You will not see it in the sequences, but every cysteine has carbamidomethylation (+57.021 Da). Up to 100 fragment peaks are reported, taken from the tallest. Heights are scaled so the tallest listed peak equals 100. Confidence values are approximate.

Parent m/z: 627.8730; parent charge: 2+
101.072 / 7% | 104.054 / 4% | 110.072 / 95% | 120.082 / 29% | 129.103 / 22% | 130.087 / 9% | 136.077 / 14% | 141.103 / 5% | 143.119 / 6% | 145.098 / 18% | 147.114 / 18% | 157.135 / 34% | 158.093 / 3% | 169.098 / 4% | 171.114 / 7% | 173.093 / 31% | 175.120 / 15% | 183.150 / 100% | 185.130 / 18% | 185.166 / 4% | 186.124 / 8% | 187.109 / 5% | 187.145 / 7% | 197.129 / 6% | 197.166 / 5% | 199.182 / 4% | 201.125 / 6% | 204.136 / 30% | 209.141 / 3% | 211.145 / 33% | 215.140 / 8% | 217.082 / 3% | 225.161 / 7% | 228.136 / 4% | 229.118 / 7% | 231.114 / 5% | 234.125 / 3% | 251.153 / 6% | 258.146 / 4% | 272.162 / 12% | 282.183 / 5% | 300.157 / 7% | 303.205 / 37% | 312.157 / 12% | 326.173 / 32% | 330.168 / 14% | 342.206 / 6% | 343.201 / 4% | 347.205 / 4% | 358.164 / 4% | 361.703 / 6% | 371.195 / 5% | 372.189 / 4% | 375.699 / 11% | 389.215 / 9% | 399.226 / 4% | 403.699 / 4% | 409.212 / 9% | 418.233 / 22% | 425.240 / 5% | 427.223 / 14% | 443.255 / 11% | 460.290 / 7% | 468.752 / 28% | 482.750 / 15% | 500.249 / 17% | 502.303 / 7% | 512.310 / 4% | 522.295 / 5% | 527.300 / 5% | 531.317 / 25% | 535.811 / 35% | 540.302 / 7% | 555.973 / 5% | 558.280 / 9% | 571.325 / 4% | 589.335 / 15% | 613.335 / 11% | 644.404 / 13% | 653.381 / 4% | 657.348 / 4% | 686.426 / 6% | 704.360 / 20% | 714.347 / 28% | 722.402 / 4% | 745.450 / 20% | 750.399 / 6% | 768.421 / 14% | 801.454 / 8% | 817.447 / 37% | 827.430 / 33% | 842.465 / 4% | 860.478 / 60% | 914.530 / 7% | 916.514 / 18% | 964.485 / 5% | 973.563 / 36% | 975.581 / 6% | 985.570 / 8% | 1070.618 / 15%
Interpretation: LAPLDTILDVGK
ID confidence: 99%
Modified residues: none; Mass error: +6.6 ppm; Protein match: Uncharacterized protein (TCB3, A0A1D8PCX0); Location: 1005-1016; Protein's organism: Candida albicans; Precursor neutral mass: 1253.731 Da
Ions assigned:
147.114  y1
204.136  y2
303.205  y3
418.233  y4
531.317  y5
644.404  y6
745.450  y7
860.478  y8
973.563  y9
1070.618  y10
535.811  y10^2+
571.325  y11^2+
185.130  b2
282.183  b3
129.103  y1-H2O
130.087  y1-NH3
186.124  y2-H2O
187.109  y2-NH3
842.465  y8-H2O
527.300  y10-NH3^2+
157.135  a2
312.157  internal LDT-H2O
326.173  internal PLD
330.168  internal LDT
342.206  internal ILD
427.223  internal PLDT
443.255  internal LDTI
540.302  internal PLDTI
Probably co-isolated: VDLRDDLHVLDELTAR (3+), giving y1 175.120, y3 347.205, y4 460.290, y5 589.335, y6 704.360, b6 714.347, y7 817.447, b7 827.430, y8 916.514, b8 964.485

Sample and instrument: In terms of species, the sample is from Candida albicans. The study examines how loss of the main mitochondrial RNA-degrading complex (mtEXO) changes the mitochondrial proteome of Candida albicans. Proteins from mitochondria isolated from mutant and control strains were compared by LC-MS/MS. Sample details: material: isolated mitochondria; extract: FASP trypsin digest. Digest: trypsin. Instrument = LTQ Orbitrap Elite; fragmentation = HCD.